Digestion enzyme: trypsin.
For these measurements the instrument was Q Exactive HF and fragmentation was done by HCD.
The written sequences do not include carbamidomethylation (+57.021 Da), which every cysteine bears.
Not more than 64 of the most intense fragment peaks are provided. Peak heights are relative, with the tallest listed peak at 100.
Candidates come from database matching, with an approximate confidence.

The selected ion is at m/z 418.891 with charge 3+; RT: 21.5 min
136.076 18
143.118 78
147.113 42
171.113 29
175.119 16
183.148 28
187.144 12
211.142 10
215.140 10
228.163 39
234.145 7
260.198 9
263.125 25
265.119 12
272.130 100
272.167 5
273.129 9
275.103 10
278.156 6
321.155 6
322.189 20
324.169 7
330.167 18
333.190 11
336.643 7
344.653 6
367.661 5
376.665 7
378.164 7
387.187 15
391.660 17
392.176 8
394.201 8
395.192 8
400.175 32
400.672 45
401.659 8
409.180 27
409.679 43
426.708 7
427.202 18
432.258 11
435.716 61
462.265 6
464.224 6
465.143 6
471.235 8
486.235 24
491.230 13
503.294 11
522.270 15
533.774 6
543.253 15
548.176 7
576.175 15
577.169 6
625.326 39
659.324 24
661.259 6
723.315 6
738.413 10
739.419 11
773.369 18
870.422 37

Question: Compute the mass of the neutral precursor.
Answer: 1253.651 Da, i.e. (m/z − 1.00728) × 3.

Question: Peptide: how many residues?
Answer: Residues: 11.

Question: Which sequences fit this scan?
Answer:
  AVLTPNHAEFR [0.99]

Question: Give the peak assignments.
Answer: 143.118 is a2, 171.113 is b2, 175.119 is y1, 322.189 is y2, 330.167 is y5²⁺, 387.187 is y6²⁺, 426.708 is y7-H2O²⁺, 427.202 is y7-NH3²⁺, 435.716 is y7²⁺, 486.235 is y8²⁺, 522.270 is y4, 533.774 is y9-H2O²⁺, 659.324 is y5, 773.369 is y6, 870.422 is y7

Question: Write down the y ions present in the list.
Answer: y1, y2, y4, y5, y6, y7 and y8.

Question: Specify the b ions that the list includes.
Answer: b2.